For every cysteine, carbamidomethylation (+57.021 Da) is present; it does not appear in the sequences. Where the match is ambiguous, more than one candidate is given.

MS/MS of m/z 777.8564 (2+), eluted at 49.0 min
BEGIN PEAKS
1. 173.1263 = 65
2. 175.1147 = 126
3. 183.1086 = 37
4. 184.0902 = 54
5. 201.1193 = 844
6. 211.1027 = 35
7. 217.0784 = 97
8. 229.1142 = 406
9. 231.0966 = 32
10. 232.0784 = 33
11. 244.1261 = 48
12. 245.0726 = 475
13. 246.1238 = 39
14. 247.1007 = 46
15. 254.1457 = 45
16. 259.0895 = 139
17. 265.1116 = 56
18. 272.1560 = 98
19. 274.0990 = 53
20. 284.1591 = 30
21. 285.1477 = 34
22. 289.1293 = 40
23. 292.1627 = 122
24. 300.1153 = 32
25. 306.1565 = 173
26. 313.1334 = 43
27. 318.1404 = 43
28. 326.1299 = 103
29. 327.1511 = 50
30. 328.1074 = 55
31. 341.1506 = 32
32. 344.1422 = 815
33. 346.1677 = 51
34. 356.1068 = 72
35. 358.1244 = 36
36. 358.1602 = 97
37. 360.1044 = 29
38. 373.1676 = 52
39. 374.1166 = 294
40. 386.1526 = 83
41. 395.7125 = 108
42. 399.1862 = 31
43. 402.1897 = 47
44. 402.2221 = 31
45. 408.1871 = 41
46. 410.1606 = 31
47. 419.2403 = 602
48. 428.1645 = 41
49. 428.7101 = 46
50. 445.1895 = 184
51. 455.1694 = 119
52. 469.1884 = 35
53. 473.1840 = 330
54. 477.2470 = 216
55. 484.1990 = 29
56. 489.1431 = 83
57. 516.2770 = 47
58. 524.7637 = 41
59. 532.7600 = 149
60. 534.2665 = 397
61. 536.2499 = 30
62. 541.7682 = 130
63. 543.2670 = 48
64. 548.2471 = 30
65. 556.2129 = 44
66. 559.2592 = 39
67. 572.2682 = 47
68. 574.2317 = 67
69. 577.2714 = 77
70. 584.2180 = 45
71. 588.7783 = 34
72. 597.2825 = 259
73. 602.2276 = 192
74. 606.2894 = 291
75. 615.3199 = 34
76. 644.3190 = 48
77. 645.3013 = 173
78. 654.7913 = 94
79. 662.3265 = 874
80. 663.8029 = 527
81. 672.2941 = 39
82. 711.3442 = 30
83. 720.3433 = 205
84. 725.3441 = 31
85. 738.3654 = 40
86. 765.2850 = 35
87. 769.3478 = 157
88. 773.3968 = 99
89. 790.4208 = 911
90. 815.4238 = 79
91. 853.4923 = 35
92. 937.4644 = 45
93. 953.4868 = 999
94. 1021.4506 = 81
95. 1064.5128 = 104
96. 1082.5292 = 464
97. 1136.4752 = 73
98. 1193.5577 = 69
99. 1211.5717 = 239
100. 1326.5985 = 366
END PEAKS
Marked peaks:
  306.16 y2 +MR
  419.24 y3 +L
  534.27 y4 +D
  662.33 y5 +Q
  790.42 y6 +K
  395.71 y6^2+
  953.49 y7 +Y
  477.25 y7^2+
  1082.53 y8 +E
  541.77 y8^2+
  1211.57 y9 +E
  606.29 y9^2+
  1326.60 y10 +D
  663.80 y10^2+
  720.34 y11^2+ +L
  229.11 b2 +DL
  344.14 b3 +D
  473.18 b4 +E
  602.23 b5 +E
  765.29 b6 +Y
  1021.45 b8 +KQ
  1136.48 b9 +D
  289.13 y2-NH3
  402.22 y3-NH3
  644.32 y5-H2O
  645.30 y5-NH3
  773.40 y6-NH3
  1064.51 y8-H2O
  532.76 y8-H2O^2+
  1193.56 y9-H2O
  597.28 y9-H2O^2+
  654.79 y10-H2O^2+
  711.34 y11-H2O^2+
  326.13 b3-H2O
  455.17 b4-H2O
  584.22 b5-H2O
  445.19 a4
  574.23 a5
  769.35 p-NH3^2+
  231.10 int(EE-CO)
  259.09 int(EE)
  292.16 int(YK)
  356.11 int(DEE-H2O)
  358.16 int(LDE)
  374.12 int(DEE)
Proposed peptide: DLDEEYKQDLMR 99%
Precursor mass error: -3.2 ppm | Bond coverage: 10 of 11 | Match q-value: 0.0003 | Protein: Head-tail connector protein (gp30, A9J7B4) | Position in protein: 176-187 | Protein's organism: Pseudomonas phage | Order taken from the database: M11-R12

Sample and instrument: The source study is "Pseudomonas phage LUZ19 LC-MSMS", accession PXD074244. Material from Pseudomonas phage LUZ19 was analysed. Cleaved with trypsin. The mass spectrometer was impact II.